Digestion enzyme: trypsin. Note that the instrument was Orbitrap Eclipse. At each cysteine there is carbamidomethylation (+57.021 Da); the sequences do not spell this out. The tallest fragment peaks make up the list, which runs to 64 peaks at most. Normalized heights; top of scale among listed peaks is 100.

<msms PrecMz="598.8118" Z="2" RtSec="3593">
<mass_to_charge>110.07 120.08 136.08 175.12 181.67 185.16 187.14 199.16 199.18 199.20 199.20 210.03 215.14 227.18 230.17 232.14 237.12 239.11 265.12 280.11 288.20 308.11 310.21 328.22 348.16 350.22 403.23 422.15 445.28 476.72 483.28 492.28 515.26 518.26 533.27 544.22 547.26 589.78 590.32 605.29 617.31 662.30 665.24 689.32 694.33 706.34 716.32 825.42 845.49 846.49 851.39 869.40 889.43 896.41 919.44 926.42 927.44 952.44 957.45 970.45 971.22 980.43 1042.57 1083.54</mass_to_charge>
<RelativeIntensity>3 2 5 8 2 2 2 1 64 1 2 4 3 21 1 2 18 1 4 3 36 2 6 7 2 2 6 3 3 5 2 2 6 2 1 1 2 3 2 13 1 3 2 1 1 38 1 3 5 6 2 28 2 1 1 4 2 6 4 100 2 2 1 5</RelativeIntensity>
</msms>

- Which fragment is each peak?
  175.12 = y1; 288.20 = y2; 403.23 = y3; 518.26 = y4; 605.29 = y5; 706.34 = y6; 869.40 = y7; 970.45 = y8; 1083.54 = y9; 227.18 = b2; 328.22 = b3; 851.39 = y7-18; 952.44 = y8-18; 476.72 = y8-18(2+); 533.27 = y9-18(2+); 310.21 = b3-18; 199.18 = a2; 187.14 = int IT-28; 215.14 = int IT; 237.12 = int TY-28; 265.12 = int TY; 136.08 = imm. Y

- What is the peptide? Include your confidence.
  LITYTSDDIR
Assignment confidence: 99%